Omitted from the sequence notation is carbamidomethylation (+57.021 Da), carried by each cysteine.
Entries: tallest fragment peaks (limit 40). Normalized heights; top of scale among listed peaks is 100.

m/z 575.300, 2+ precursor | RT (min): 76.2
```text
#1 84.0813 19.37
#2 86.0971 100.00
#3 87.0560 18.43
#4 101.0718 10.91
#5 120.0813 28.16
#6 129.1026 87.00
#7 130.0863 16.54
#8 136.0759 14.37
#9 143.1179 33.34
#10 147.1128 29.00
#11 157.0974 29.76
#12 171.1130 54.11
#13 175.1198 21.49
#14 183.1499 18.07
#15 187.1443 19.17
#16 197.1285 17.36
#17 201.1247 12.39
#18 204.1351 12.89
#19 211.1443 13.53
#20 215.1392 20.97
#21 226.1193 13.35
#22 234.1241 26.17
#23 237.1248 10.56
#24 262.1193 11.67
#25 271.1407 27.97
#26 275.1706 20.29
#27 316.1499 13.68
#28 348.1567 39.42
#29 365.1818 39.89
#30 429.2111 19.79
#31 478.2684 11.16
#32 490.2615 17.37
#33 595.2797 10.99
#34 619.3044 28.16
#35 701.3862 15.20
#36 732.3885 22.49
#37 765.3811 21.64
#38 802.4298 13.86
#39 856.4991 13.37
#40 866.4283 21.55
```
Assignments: y1 +K = 147.1128 | y2 +G = 204.1351 | y3 +A = 275.1706 | y5 +SQ = 490.2615 | y6 +E = 619.3044 | y7 +L = 732.3885 | b2 +GV = 157.0974 | b3 +N = 271.1407 | y1-NH3 = 130.0863 | a2 = 129.1026 | internal-NF-CO = 234.1241 | internal-NF = 262.1193 | imm. K-NH3 = 84.0813 | imm. L/I = 86.0971 | imm. N = 87.0560 | imm. Q = 101.0718 | imm. F = 120.0813
Peptide candidates:
1) GVNFLESQAGK, confident
Molecular formula: C50H80N14O17
Calculated mass: 1148.5826 Da
Intensity explained: 52%
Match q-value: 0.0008
Taxon: Caenorhabditis elegans
Specificity: one end was not made by the enzyme

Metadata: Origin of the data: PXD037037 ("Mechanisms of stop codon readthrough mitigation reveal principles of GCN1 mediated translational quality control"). Organisms in this study: Caenorhabditis elegans and Homo sapiens. Protease for the digest: trypsin. Setup: Q Exactive HF, HCD.